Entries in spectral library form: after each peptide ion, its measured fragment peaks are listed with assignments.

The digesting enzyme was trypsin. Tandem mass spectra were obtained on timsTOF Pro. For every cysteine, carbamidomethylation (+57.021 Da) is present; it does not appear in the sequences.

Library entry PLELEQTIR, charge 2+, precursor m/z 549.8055
231.096	61	?
264.151	93	?
274.113	62	?
288.203	47	y2
340.184	122	b3
352.177	50	?
381.726	102	?
384.204	70	?
385.215	47	?
389.247	76	y3
405.632	64	?
416.150	43	?
417.156	47	?
422.703	50	?
426.236	62	?
426.276	65	?
440.120	73	?
442.201	43	?
454.230	43	?
461.802	59	?
463.126	52	?
463.208	51	?
464.128	54	?
472.711	57	?
473.242	47	?
500.275	61	y4-NH3
502.711	62	?
504.268	47	?
509.695	47	?
518.698	47	?
528.268	68	?
533.273	83	?
534.294	62	?
540.221	55	?
583.299	46	?
588.318	48	?
590.312	53	?
595.708	45	?
608.323	98	?
646.345	461	y5
660.330	47	?
670.395	72	?
694.408	58	?
696.373	47	?
714.361	43	?
725.373	58	?
759.429	907	y6
798.430	48	?
854.460	46	?
870.465	71	y7-H2O
872.472	47	?
888.466	999	y7
890.008	60	?
890.660	45	?
895.011	50	?
898.231	47	?
958.456	58	?
965.536	54	?
969.476	46	?
970.365	46	?
984.513	47	?
1001.519	47	?
1001.548	523	y8
1002.559	581	y8 isotope
Estimated confidence: very strong

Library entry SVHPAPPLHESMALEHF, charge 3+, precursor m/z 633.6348
289.146	109	?
306.152	315	b3-H2O
324.164	161	b3
409.096	109	?
440.217	125	?
468.748	115	b9++
491.193	149	?
492.247	360	b5
517.253	116	?
517.284	179	?
519.196	140	?
519.284	117	?
533.268	231	b10++
536.272	133	?
542.110	116	?
544.043	168	?
547.523	133	?
550.746	112	y9++
556.609	107	?
565.905	117	?
567.774	154	b11-H2O++
568.123	108	?
571.577	107	?
571.938	196	?
576.784	190	b11++
578.608	119	?
581.309	154	?
581.886	162	?
584.771	114	?
589.299	148	b6
600.948	113	?
603.535	121	?
609.708	131	?
613.341	108	internal PAPPLH
616.287	110	?
619.892	137	?
621.791	127	?
629.239	185	?
635.961	121	?
650.676	116	?
663.745	113	?
669.288	138	?
677.823	200	b13++
692.325	107	?
704.334	914	y12++
704.832	999	y12++ isotope
725.803	115	?
729.684	133	?
738.345	138	?
780.399	208	?
788.378	281	y14++
798.353	112	?
799.419	144	?
799.444	204	b8
816.342	151	?
834.376	279	y7
835.347	111	?
835.393	240	?
873.844	113	?
892.746	112	?
964.427	115	?
976.482	144	?
985.468	138	?
1105.521	130	?
Estimated confidence: very strong

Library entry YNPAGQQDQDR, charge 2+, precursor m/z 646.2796
278.111	166	b2
304.129	78	?
308.139	94	?
342.669	111	?
366.131	94	?
375.168	94	b3
418.201	97	y3
425.038	75	?
439.135	114	?
451.663	82	?
455.611	105	?
462.103	74	?
475.678	88	?
476.116	75	?
479.614	110	?
494.148	151	?
499.131	90	?
507.730	803	y9++
533.222	241	y4
535.077	87	?
537.692	93	?
545.066	78	?
550.660	74	?
552.173	78	?
554.131	90	?
556.738	122	?
563.653	81	?
567.587	76	?
593.537	100	?
594.676	91	?
598.167	78	?
601.175	144	?
604.520	120	?
610.685	77	?
615.654	80	?
616.173	107	?
618.047	103	?
633.706	98	?
637.764	87	parent-NH3++
637.793	105	?
638.270	124	parent-NH3++ isotope
644.251	130	y5-NH3
650.814	101	?
661.279	310	y5
667.321	87	?
711.226	80	?
713.381	79	?
745.348	77	?
765.264	80	?
775.397	96	?
775.634	74	?
777.973	74	?
780.392	90	?
789.355	121	y6
829.334	264	y7-NH3
846.360	999	y7
880.388	89	?
893.385	96	?
917.409	345	y8
927.383	92	?
1014.448	959	y9
1051.203	82	?
1139.456	241	?
1217.506	74	?
Estimated confidence: very strong

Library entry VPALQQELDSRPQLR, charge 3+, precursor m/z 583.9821
327.070	97	?
353.250	218	?
354.976	80	?
378.147	118	?
378.715	87	?
378.728	340	y6++
379.222	212	?
392.140	78	?
394.589	85	?
395.039	91	?
398.267	87	?
401.207	105	?
423.215	107	?
446.235	124	?
468.206	79	?
484.268	97	y8-NH3++
485.170	89	?
489.068	90	?
507.181	91	?
509.310	125	b5
509.688	85	?
512.627	97	?
513.307	200	y4
518.589	82	?
527.081	154	?
527.169	83	?
537.137	94	?
541.787	80	?
545.949	141	?
550.963	488	y14+++
555.273	94	?
559.208	100	?
566.247	84	?
567.261	101	?
574.754	82	?
575.198	99	?
576.687	88	?
598.296	80	?
621.327	420	y10++
622.345	85	?
623.321	85	?
628.241	87	?
666.065	86	?
668.339	79	?
668.851	89	?
676.856	265	?
677.843	139	?
685.356	304	y11++
685.864	706	?
705.253	97	?
741.896	393	y12++
742.388	176	?
749.365	80	?
777.416	999	y13++
782.415	89	?
796.857	80	?
821.176	80	?
825.943	324	y14++
826.442	695	?
831.935	108	?
836.653	83	?
854.442	198	y7-NH3
866.333	92	?
953.516	109	?
Estimated confidence: very strong